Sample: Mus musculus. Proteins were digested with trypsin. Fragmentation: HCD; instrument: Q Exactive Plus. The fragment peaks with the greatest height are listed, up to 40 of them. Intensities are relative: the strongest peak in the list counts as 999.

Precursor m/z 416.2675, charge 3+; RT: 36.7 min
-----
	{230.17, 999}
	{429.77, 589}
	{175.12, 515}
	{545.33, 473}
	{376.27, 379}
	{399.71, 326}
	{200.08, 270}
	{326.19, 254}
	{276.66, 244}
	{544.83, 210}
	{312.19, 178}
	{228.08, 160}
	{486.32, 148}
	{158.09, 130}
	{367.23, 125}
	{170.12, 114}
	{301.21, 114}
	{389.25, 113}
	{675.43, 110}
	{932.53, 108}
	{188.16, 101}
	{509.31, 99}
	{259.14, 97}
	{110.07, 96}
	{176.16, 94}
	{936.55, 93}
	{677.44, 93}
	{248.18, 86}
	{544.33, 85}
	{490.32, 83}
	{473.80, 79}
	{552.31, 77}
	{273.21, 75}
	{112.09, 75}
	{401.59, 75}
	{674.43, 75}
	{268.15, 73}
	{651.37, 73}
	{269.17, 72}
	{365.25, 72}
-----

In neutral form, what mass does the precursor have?
1245.781 Da, calculated as (m/z − 1.00728) × 3.

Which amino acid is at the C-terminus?
Arginine, written R.

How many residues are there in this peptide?
A total of 7 residues.

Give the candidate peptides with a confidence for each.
{"(+229.16)-AK(+229.16)AEITR": 0.98}

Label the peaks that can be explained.
112.09: immonium R-NH3 | 158.09: y1-NH3+ | 175.12: y1+ | 230.17: cleaved tag | 259.14: y2-NH3+ | 273.21: a1+ | 301.21: b1+ | 365.25: b3++ | 389.25: y3+ | 429.77: b4++ | 473.80: y6++ | 486.32: b5++

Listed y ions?
y1, y3 and y6.

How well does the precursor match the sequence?
Theoretical m/z = 416.2676, thus error = -0.3 ppm.

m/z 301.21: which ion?
It is b1+ at m/z 301.21: the first residue (A), charge 1+.